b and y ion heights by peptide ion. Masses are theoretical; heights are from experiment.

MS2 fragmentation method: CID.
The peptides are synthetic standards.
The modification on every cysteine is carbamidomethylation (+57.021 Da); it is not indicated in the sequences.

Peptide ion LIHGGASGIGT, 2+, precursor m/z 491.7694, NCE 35
177.087	15.0 y2,
227.175	2.0 b2,
290.171	2.0 y3,
347.193	4.0 y4,
364.234	7.0 b3,
378.685	1.0 y9^2,
403.730	13.0 b9^2,
421.256	3.0 b4,
432.240	29.0 b10^2,
434.225	6.0 y5,
435.227	4.0 y10^2,
478.277	3.0 b5,
549.314	8.0 b6,
619.305	5.0 y8,
636.346	7.0 b7,
693.368	15.0 b8,
756.363	3.0 y9,
806.452	100.0 b9,
863.473	19.0 b10,
869.448	2.0 y10

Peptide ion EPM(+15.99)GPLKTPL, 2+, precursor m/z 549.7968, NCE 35
229.155	100.0 y2,
286.194	2.9 y5^2,
330.202	27.1 y3,
435.723	2.9 b8^2,
436.749	14.3 y8^2,
458.297	25.7 y4,
484.250	5.7 b9^2,
485.276	5.7 y9^2,
668.434	5.7 y6,
725.456	4.3 y7,
769.391	2.9 b7,
870.439	7.1 b8

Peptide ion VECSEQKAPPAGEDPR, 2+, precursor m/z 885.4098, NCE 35
272.172	29.0 y2,
573.263	2.0 y5,
733.282	4.0 b6,
741.353	4.0 y7,
771.354	6.0 y14^2,
835.876	1.0 y15^2,
838.405	52.0 y8,
861.377	8.0 b7,
909.442	14.0 y9,
932.414	41.0 b8,
1029.467	2.0 b9,
1037.537	4.0 y10,
1165.596	4.0 y11,
1197.557	1.0 b11,
1383.621	3.0 b13,
1498.648	100.0 b14